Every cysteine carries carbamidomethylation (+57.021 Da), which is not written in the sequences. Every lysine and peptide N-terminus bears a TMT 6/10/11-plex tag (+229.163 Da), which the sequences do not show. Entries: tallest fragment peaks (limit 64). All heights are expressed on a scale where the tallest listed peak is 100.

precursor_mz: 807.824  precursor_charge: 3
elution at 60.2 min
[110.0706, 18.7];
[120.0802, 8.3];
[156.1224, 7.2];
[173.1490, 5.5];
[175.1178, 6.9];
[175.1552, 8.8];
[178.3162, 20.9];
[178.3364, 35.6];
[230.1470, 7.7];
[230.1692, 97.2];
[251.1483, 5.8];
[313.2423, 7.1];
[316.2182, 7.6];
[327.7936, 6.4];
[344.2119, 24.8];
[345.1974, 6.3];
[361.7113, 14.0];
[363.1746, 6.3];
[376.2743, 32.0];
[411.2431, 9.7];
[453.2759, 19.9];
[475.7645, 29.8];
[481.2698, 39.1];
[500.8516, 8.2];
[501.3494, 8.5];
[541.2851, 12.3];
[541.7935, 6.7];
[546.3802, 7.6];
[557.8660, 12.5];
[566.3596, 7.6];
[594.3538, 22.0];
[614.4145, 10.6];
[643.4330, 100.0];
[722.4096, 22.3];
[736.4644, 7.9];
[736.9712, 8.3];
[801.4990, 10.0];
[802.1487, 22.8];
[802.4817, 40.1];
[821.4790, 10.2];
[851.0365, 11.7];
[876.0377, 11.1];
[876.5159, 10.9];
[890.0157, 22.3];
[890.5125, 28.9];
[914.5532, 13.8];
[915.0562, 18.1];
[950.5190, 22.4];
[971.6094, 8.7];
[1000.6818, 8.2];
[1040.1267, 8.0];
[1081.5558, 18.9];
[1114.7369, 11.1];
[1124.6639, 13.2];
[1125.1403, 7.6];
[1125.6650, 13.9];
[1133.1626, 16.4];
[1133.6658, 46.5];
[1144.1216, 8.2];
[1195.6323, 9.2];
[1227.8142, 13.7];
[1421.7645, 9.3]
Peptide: NHLQVEMILNKPGLK
Match confidence: confident, 99%
Calculated monoisotopic mass: 2420.4546 Da
Explained intensity: 71%
Taxon: Homo sapiens
Observed mass: 2420.450 Da
Termini: one end was not made by the enzyme
Residues the ladder does not order: G13-L14
Peak assignments: 376.2743 -> y1; 546.3802 -> y3; 643.4330 -> y4; 1000.6818 -> y5; 500.8516 -> y5++; 1114.7369 -> y6; 557.8660 -> y6++; 1227.8142 -> y7; 614.4145 -> y7++; 736.4644 -> y9++; 914.5532 -> y12++; 344.2119 -> b1; 481.2698 -> b2; 594.3538 -> b3; 722.4096 -> b4; 361.7113 -> b4++; 821.4790 -> b5; 411.2431 -> b5++; 950.5190 -> b6; 475.7645 -> b6++; 1081.5558 -> b7; 541.2851 -> b7++; 1421.7645 -> b10; 890.0157 -> b11++; 316.2182 -> a1; 453.2759 -> a2; 566.3596 -> a3; 802.1487 -> precursor-NH3+++; 251.1483 -> HL internal; 110.0706 -> imm H; 230.1692 -> tag ion; 501.3494 -> y5++ isotope; 736.9712 -> y9++ isotope; 802.4817 -> precursor-NH3+++ isotope; 890.5125 -> b11++ isotope; 915.0562 -> y12++ isotope

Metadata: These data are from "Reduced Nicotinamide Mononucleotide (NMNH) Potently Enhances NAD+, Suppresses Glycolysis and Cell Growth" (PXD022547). The sample analysed here came from Homo sapiens. Conditions of this sample: material: cultured cells. Peptides were generated by digestion with trypsin. Instrument: Orbitrap Fusion Lumos; fragmentation: HCD.